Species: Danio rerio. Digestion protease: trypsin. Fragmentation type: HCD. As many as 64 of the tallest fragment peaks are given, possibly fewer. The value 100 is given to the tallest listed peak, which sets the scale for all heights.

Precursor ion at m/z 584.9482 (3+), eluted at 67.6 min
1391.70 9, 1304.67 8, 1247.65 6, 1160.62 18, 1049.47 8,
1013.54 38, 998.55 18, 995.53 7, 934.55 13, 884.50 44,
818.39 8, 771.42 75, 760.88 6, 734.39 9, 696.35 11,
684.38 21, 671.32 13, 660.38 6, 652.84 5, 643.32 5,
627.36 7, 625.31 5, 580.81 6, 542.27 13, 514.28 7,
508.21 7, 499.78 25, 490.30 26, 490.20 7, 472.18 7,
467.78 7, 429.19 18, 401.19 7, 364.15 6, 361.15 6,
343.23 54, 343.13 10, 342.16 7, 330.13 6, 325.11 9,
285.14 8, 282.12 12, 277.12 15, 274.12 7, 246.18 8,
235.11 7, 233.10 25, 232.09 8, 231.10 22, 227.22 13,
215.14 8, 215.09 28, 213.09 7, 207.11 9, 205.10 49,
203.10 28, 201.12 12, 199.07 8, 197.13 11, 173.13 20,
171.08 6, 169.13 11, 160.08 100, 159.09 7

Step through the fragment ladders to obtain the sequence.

For precursor m/z 584.9482 and charge 3+: neutral mass 1751.823 Da.

Starting from water plus a proton (19.018), the y series reads from the C-terminus:
y2 246.18: +227.16 = a gap that may be K + V (this step gives no order)
y3 343.23: +97.05 = P
y4 490.30: +147.07 = F
y5 627.36: +137.06 = H
y6 684.38: +57.02 = G
y7 771.42: +87.04 = S
y8 884.50: +113.08 = L/I
y9 1013.54: +129.04 = E
y10 1160.62: +147.08 = F
y11 1247.65: +87.03 = S
y12 1304.67: +57.02 = G
y13 1391.70: +87.03 = S
What remains between the final y ion and the whole peptide (MH+)? 361.13 = unidentified residues

What the steps support is <361.13>SGSFELSGHFP<227.16>; they leave the rest open. Each L may be isoleucine.

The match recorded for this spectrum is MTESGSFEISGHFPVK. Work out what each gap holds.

Gap 361.13 -> MTE (361.131)
Gap 227.16 -> VK (227.163)
Its calculated mass is 1751.819 Da, and the precursor gives 1751.823.

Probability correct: 99%
Assigned peaks: y2 (246.18), y3 (343.23), y4 (490.30), y5 (627.36), y6 (684.38), y7 (771.42), y8 (884.50), y9 (1013.54), y10 (1160.62), y10^2 (580.81), y11 (1247.65), y12 (1304.67), y12^2 (652.84), y13 (1391.70), y13^2 (696.35), y14^2 (760.88), b2 (233.10), y9-H2O (995.53), b2-H2O (215.09), a2 (205.10), PV-CO internal (169.13), IS-CO internal (173.13), PV internal (197.13), IS internal (201.12), TE-CO internal (203.10), SF-CO internal (207.11), TE-H2O internal (213.09), TE internal (231.10), SGS internal (232.09), SF internal (235.11), FE internal (277.12), SGH internal (282.12), HF internal (285.14), GHF internal (342.16), SFE internal (364.15), SGHF internal (429.19)